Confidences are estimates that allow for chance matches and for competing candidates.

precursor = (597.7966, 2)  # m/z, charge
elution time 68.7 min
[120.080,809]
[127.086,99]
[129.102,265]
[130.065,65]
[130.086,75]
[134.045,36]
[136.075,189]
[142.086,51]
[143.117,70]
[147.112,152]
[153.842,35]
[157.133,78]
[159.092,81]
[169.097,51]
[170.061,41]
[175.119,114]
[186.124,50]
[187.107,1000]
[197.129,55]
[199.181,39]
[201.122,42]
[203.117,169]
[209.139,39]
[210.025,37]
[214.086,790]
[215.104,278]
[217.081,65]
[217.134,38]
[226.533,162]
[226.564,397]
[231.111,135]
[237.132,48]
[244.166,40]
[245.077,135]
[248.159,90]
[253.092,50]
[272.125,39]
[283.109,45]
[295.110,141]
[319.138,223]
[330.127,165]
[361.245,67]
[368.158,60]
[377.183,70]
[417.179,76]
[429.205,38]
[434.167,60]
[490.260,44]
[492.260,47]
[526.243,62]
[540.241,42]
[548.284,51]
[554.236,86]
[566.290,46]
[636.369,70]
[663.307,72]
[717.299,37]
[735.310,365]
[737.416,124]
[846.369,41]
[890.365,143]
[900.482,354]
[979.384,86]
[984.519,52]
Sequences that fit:
* FM[+15.9949]YTFQLTK: 99%
Elemental formula: C57H83N11O15S; Calculated monoisotopic mass: 1193.5791 Da; Mass error: -0.4 ppm; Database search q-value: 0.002; From protein: Peptide ABC transporter substrate-binding protein (CBS1_00730, A0ABX5QPV6); Residues: 108-116; Organism: Fervidobacterium changbaicum; Peptide ends: one end was not made by the enzyme; Order not shown by the fragments: F1-M2, F5-Q6
Fragment ions:
imm(F)	120.08
y(1)-H2O+	129.10
y(1)-NH3+	130.09
imm(Y)	136.08
y(1)+	147.11
b(2)-CH4SO+	231.11
y(2)+	248.16
b(2)+	295.11
y(3)+	361.25
internal-TFQ	377.18
internal-YTFQ	540.24
y(5)+	636.37
y(6)+	737.42
y(7)+	900.48

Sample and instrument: The sample was sourced from Fervidobacterium changbaicum. Experimental condition: strain: CBS-1; genome: CP026721. The digesting enzyme was trypsin. These spectra were measured on Orbitrap Exploris 480.